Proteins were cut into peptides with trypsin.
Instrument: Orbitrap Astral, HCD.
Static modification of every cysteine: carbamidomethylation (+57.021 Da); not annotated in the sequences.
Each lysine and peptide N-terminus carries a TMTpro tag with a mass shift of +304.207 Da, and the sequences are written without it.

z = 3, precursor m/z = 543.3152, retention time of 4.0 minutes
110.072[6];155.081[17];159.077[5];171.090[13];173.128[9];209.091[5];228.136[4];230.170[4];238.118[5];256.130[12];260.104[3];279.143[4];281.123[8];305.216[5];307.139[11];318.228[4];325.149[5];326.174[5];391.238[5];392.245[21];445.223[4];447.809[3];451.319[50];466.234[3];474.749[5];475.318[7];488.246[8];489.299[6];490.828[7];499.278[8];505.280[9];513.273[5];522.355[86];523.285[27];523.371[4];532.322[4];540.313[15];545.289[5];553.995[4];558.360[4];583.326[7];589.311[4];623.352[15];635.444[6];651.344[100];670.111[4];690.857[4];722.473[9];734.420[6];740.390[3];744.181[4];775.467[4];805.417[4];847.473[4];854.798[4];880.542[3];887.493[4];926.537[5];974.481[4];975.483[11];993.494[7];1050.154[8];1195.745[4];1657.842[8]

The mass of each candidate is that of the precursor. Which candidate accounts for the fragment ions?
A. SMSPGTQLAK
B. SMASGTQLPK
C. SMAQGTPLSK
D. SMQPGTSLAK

SMQPGTSLAK (D).

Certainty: confident
Fragment ions: y1 = 451.319; y2 = 522.355; y3 = 635.444; y4 = 722.473; y6 = 880.542; y7^2 = 489.299; b1 = 392.245; b2 = 523.285; b3 = 651.344; b5 = 805.417; b7 = 993.494; b2-H2O = 505.280; b7-H2O = 975.483; a3 = 623.352; internal PG = 155.081; internal GT = 159.077; internal PGT-H2O = 238.118; internal PGT = 256.130; internal MQ = 260.104